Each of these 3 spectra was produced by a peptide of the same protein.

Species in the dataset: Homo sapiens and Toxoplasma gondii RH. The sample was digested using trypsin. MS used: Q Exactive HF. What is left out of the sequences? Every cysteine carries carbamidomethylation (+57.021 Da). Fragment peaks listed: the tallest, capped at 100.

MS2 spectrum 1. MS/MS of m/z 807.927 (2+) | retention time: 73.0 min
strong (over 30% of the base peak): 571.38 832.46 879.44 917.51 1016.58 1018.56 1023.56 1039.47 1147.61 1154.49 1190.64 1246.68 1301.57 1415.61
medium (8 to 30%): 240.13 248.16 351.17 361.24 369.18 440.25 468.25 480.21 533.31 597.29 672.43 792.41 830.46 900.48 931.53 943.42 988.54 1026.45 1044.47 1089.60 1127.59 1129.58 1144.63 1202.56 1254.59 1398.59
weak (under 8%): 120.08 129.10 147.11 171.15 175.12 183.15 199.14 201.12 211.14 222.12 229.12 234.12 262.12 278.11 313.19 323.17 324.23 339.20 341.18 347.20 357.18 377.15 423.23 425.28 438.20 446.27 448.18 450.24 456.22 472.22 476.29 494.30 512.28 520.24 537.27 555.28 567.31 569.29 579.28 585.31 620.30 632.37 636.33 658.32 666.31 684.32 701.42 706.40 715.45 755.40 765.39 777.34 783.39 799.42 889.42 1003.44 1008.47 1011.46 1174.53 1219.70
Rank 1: (-17.03)-QKEVESVCTPIITK
Match probability: 0.99
Ion assignments:
129.10	y1-H2O
147.11	y1
183.15	int. PI-CO
201.12	int. EV-CO
211.14	int. PI
222.12	b2-H2O
229.12	int. EV
240.13	b2
248.16	y2
324.23	int. PII
341.18	a3
351.17	b3-H2O
361.24	y3
369.18	b3
425.28	int. TPII
440.25	a4
448.18	int. SVCT
450.24	b4-H2O
468.25	b4
472.22	int. CTPI
569.29	a5
571.38	y5
579.28	b5-H2O
597.29	b5
666.31	b6-H2O
672.43	y6
684.32	b6
755.40	a7
765.39	b7-H2O
783.39	b7
832.46	y7
931.53	y8
943.42	b8
1018.56	y9
1026.45	b9-H2O
1044.47	b9
1129.58	y10-H2O
1147.61	y10
1246.68	y11
1254.59	b11

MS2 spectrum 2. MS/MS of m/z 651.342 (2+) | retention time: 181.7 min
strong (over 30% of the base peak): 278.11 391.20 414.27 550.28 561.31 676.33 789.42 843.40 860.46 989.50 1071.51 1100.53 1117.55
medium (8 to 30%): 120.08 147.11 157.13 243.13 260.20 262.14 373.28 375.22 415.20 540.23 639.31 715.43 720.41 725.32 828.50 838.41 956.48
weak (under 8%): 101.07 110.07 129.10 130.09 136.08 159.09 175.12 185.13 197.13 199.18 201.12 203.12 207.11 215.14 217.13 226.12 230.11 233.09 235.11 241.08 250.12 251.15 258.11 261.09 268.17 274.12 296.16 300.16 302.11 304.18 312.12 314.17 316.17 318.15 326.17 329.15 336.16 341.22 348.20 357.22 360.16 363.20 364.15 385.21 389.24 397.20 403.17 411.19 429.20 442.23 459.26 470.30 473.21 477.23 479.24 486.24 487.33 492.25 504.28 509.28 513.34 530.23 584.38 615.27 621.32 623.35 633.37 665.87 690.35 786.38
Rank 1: AIQEALDWLDK
Match probability: 0.99
Ion assignments:
101.07	immonium Q
129.10	y1-H2O
130.09	y1-NH3
147.11	y1
157.13	a2
159.09	immonium W
185.13	b2
230.11	int. QE-CO
258.11	int. QE
262.14	y2
274.12	int. DW-CO
296.16	b3-NH3
300.16	int. ALD
302.11	int. DW
314.17	int. EAL
329.15	int. QEA
357.22	y3-H2O
375.22	y3
415.20	int. LDW
429.20	int. EALD
442.23	b4
486.24	int. ALDW
550.28	y9-H2O++
561.31	y4
676.33	y5
789.42	y6
860.46	y7
989.50	y8
1100.53	y9-NH3
1117.55	y9

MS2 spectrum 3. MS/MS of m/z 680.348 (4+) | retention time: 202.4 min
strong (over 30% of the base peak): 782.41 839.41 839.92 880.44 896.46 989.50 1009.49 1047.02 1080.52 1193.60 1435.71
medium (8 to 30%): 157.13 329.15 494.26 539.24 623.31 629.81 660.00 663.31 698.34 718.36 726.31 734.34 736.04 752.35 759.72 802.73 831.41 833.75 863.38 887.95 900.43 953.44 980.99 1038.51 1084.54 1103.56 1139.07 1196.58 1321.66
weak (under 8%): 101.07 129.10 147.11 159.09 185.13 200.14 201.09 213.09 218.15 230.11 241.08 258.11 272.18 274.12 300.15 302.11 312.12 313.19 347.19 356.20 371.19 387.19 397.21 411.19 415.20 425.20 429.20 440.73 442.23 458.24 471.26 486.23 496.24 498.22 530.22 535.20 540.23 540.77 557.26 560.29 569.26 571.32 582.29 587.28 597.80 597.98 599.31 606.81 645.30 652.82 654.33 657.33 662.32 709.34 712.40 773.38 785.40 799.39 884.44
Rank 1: AIQEALDWLDKNQLAEKEEFEAK
Match probability: 0.99
Ion assignments:
101.07	immonium Q
129.10	y1-H2O
147.11	y1
157.13	a2
159.09	immonium W
185.13	b2
200.14	y2-H2O
201.09	int. EA
218.15	y2
230.11	int. QE-CO
258.11	int. QE
274.12	int. DW-CO
300.15	int. ALD
302.11	int. DW
313.19	b3
347.19	y3
356.20	int. NQL
371.19	int. IQE
387.19	int. EKE
415.20	int. LDW
425.20	b4-NH3
429.20	int. EALD
440.73	y7++
442.23	b4
471.26	int. LDKN
486.23	int. ALDW
494.26	y4
496.24	b5-NH3
530.22	int. DWLD
540.77	y9++
560.29	y14+++
597.98	y15+++
623.31	y5
652.82	y11-NH3++
660.00	y16+++
698.34	y17+++
718.36	y12++
734.34	y6-H2O
736.04	y18+++
752.35	y6
759.72	y19+++
782.41	y13++
802.73	y20+++
831.41	y14-NH3++
839.92	y14++
880.44	y7
887.95	y15-NH3++
896.46	y15++
980.99	y16-NH3++
989.50	y16++
1009.49	y8
1038.51	y17-NH3++
1047.02	y17++
1080.52	y9
1103.56	y18++
1139.07	y19++
1193.60	y10
1321.66	y11
1435.71	y12

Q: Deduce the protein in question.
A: Heat shock protein 70, putative (BN1205_021100, A0A0F7V4M1, Toxoplasma gondii).

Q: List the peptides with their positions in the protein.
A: AIQEALDWLDK (575-585), AIQEALDWLDKNQLAEKEEFEAK (575-597), QKEVESVCTPIITK (598-611).

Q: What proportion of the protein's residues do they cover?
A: Out of 667 residues, 37; that is 6%.